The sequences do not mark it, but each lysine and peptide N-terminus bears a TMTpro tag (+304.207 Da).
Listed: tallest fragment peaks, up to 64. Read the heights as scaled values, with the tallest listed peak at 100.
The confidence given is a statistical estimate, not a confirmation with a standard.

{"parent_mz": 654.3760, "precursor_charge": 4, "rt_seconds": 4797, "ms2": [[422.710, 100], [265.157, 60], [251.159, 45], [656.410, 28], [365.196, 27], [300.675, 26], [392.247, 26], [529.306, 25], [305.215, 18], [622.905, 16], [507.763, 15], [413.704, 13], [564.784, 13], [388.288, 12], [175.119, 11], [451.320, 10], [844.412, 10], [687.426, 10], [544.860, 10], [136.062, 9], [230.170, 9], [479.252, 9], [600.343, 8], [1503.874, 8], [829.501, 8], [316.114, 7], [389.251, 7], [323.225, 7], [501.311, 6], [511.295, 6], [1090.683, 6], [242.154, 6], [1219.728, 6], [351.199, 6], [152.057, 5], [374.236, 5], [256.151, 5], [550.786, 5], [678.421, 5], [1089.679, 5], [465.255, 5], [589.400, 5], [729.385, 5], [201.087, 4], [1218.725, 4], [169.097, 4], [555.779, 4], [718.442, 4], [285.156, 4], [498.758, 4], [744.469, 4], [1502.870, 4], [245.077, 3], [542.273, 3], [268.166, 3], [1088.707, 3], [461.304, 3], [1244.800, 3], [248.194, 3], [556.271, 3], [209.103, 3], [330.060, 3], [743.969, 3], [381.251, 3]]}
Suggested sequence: SHAEDLGNLEGVKPAVLTR
Assignment confidence: 99%
Other candidates: none
Error: +0.5 ppm
Intensity explained: 76%
Backbone bonds with an ion: 14 of 18
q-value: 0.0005
Source protein: Band 3 anion transport protein (Slc4a1, P04919)
Position in protein: 176-194
Annotated peaks:
169.097 → int. PA
175.119 → y1
201.087 → int. AE
209.103 → int. HA
245.077 → int. ED
256.151 → b2-H2O^2
265.157 → b2^2
268.166 → int. PAV
285.156 → int. LGN
300.675 → b3^2
305.215 → intact tag
316.114 → int. AED
365.196 → b4^2
381.251 → int. PAVL
389.251 → y3
392.247 → b1
413.704 → b5-H2O^2
422.710 → b5^2
479.252 → b6^2
498.758 → b7-H2O^2
501.311 → a2
507.763 → b7^2
511.295 → b2-H2O
529.306 → b2
544.860 → y7^2
555.779 → b8-H2O^2
556.271 → b8-NH3^2
564.784 → b8^2
589.400 → int. GVK
600.343 → b3
622.905 → y9^2
656.410 → y6
678.421 → y10-H2O^2
687.426 → y10^2
718.442 → int. EGVK
729.385 → b4
743.969 → y11^2
744.469 → y11^2 isotope
829.501 → y13^2
844.412 → b5
1088.707 → y7
1244.800 → y9

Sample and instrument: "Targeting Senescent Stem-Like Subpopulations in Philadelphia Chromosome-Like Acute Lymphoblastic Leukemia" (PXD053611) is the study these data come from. The material is from Mus musculus. Recorded for this sample: run type: fraction series; material: leukemia cells from xenograft; health: CRLF2-rearranged Ph-like B-cell acute lymphoblastic leukemia; treatment: ruxolitinib in vivo; extract: TiO2 phosphopeptide enrichment; mixed channels: ruxolitinib 0, 3, 7, 28, 56 days in two xenograft models; fraction: 9. Digestion: trypsin. The measurements used Q Exactive HF as the mass spectrometer and HCD for fragmentation.